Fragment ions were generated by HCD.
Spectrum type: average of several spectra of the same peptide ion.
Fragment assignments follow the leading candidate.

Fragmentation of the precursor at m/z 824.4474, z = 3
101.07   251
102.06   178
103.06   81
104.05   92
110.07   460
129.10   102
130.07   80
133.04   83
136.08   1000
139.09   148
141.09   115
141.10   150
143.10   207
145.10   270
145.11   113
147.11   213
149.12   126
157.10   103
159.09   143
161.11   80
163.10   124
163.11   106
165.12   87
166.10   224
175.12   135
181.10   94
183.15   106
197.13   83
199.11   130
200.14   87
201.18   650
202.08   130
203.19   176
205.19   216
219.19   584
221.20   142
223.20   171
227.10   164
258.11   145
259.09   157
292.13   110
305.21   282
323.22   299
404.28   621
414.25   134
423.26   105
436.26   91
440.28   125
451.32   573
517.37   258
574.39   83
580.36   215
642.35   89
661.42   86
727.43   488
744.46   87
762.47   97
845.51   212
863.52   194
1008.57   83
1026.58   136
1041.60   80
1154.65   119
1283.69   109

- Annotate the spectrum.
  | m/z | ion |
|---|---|
| 101.07 | Q immonium |
| 102.06 | E immonium |
| 136.08 | Y immonium |
| 305.21 | tag ion |
| 404.28 | b1 |
| 451.32 | y1 |
| 517.37 | b2 |
| 574.39 | b3 |
| 580.36 | y2 |
| 661.42 | b4 |
| 727.43 | y3 |
| 744.46 | b5-18 |
| 762.47 | b5 |
| 845.51 | b6-18 |
| 863.52 | b6 |
| 1008.57 | b7-18 |
| 1026.58 | b7 |
| 1041.60 | y6 |
| 1154.65 | b8 |
| 1283.69 | b9 |

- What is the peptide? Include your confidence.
  [+304.2054]-VIGSTTYQEFSNIFEK[+304.2054] (high)

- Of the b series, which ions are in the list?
  b1, b2, b3, b4, b5, b6, b7, b8 and b9.

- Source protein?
  ATP-dependent Clp protease ATP-binding subunit ClpA (clpA, P0ABH9), residues 318 to 333.

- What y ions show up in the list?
  y1, y2, y3 and y6.

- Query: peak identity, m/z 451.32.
  The identity of the m/z 451.32 peak is y1: the last residue (K), charge 1+.